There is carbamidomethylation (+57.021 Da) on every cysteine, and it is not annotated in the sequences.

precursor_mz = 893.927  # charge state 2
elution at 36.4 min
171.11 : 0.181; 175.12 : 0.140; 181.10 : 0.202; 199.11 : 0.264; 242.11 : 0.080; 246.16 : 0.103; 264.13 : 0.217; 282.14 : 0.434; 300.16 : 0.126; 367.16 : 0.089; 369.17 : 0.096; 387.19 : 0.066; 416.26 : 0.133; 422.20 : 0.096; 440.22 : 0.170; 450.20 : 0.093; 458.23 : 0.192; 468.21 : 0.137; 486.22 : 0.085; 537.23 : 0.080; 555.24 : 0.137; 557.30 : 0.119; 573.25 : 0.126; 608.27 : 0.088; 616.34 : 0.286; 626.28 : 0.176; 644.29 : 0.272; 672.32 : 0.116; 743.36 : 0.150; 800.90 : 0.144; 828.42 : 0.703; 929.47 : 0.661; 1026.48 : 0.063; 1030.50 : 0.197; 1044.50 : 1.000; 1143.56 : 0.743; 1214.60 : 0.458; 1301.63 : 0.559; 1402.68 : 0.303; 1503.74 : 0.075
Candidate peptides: {"ADPTTSAVDTPDAEAVAR": 0.99}
Elemental formula: C73H119N21O31
Calculated monoisotopic mass: 1785.8381 Da
Bond coverage: 13 of 17
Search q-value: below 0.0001
Species: Myxococcus xanthus
Order not fixed by the main ion series: A1-D2, P11-D12, A13-E14, A15-V16
Interpreted peaks:
171.11	int. AV
175.12	y1
181.10	int. PT-H2O
199.11	int. PT
246.16	y2
282.14	int. PTT-H2O
300.16	int. PTT
367.16	b4-H2O
387.19	int. PTTS
416.26	y4
458.23	a5
468.21	b5-H2O
486.22	b5
555.24	b6-H2O
557.30	int. PTTSAV
573.25	b6
616.34	y6
626.28	b7-H2O
644.29	b7
743.36	b8
800.90	y16^2
828.42	y8
929.47	y9
1026.48	y10-H2O
1044.50	y10
1143.56	y11
1214.60	y12
1301.63	y13
1402.68	y14
1503.74	y15

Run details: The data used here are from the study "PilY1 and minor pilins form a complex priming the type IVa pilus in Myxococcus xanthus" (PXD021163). The sample under study is from Myxococcus xanthus DK 1622. Cells lysed in 2% SLS at 95 °C, reduced (TCEP), alkylated (iodoacetamide), acetone precipitated, trypsin digested, C18 desalted; nanoLC C18 120 min gradient on Q Exactive Plus, data-dependent MS/MS, label-free quantification (iBAQ). Conditions of this sample: strain: DK1622 derivative. Protein digestion was performed with trypsin.